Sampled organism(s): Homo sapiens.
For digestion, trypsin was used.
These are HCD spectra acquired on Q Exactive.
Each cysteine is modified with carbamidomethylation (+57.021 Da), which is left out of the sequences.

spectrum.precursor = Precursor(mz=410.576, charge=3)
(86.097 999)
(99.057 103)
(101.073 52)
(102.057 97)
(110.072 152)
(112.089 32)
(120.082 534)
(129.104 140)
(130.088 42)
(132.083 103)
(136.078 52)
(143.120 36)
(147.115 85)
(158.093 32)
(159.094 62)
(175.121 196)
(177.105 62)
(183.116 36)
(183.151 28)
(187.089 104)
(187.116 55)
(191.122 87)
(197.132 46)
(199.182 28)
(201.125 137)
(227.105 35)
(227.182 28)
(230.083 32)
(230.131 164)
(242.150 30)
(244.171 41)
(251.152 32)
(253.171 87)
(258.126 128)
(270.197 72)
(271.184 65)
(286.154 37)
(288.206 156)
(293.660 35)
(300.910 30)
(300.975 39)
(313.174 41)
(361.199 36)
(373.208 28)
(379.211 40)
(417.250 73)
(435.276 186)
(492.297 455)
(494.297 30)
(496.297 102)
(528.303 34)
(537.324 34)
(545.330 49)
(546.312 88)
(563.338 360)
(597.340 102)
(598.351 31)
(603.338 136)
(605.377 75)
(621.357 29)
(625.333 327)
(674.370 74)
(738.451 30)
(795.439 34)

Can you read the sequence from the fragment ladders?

The precursor's neutral mass is 1228.706 Da, given m/z 410.576 and charge 3+.

y ladder, read from the C-terminal end, beginning with water plus a proton (19.018):
y1 175.121: +156.103 = R
y2 288.206: +113.085 = L/I
y3 435.276: +147.070 = F
y4 492.297: +57.021 = G
y5 605.377: +113.080 = L/I
End of the y ladder to MH+: 624.34 = residues left unassigned

The b-ion series, read from the N-terminus, with a start of 1.007 (one proton):
b2 270.197: +269.190 = a gap that could be L/I + R
b4 496.297: +226.100 = a gap that could be E + P
b5 625.333: +129.036 = E
b7 795.439: +170.106 = a gap that could be A + V, or G + L/I
The last b ion falls 416.26 short of MH+ minus water, which corresponds to residues left unassigned

These steps get as far as {269.190}{226.100}ELGFLR, leaving the gaps open. Mass does not tell L from I, so L stands for either.

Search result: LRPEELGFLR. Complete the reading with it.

The gap of 269.190 is LR, calculated 269.185.
The gap of 226.100 is PE, calculated 226.095.
Whole peptide: calculated 1228.693 Da, measured 1228.706.

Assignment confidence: almost certain, 99%
Peaks accounted for:
ion	m/z
y1	175.121
y2	288.206
y3	435.276
y4	492.297
y5	605.377
b2	270.197
b4	496.297
b5	625.333
b5^2	313.174
b7	795.439
b9^2	528.303
y1-17	158.093
y2-17	271.184
b2-17	253.171
b6-17^2	361.199
a5	597.340
int(PE)	227.105
immonium L/I	86.097
immonium E	102.057
immonium R-17	112.089
immonium F	120.082